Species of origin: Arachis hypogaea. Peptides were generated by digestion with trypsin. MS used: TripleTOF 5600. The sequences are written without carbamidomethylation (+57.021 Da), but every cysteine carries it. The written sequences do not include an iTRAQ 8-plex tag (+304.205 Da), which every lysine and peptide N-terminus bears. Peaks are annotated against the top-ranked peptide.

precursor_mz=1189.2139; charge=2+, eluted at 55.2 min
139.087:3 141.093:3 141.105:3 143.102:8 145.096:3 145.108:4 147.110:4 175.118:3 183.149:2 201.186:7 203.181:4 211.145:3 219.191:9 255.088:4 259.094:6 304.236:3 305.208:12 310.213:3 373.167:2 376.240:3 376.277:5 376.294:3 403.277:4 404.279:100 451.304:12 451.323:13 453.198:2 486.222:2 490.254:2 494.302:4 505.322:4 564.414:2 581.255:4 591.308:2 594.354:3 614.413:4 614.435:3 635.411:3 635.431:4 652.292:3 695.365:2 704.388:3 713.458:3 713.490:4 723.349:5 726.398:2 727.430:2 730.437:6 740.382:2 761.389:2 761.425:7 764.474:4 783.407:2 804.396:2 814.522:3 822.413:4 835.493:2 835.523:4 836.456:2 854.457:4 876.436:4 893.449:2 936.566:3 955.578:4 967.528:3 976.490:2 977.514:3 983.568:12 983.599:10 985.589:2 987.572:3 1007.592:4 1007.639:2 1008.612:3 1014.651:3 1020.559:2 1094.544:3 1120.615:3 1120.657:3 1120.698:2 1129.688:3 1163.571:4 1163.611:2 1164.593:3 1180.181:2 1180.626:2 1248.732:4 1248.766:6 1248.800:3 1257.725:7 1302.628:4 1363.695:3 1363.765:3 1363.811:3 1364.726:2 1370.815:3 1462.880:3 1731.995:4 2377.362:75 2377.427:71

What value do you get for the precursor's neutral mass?
That works out to 2376.413 Da: (m/z − 1.00728) × 2.

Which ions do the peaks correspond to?
- y1, 451.323
- y3, 635.431
- y4, 764.474
- y5, 835.523
- y6, 936.566
- y7, 1007.592
- y8, 1120.698
- y10, 1248.732
- y11, 1363.765
- y17++, 987.572
- b1, 404.279
- b3, 614.413
- b4, 713.490
- b5, 814.522
- b7, 1014.651
- b8, 1129.688
- b10, 1257.725
- b11, 1370.815
- internal-PIV, 310.213

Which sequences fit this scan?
{"VPIVTTVN(deam)GAIATAEAIK": "99%"}

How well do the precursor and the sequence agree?
Since the calculated m/z is 1189.2117, the error works out to +1.8 ppm.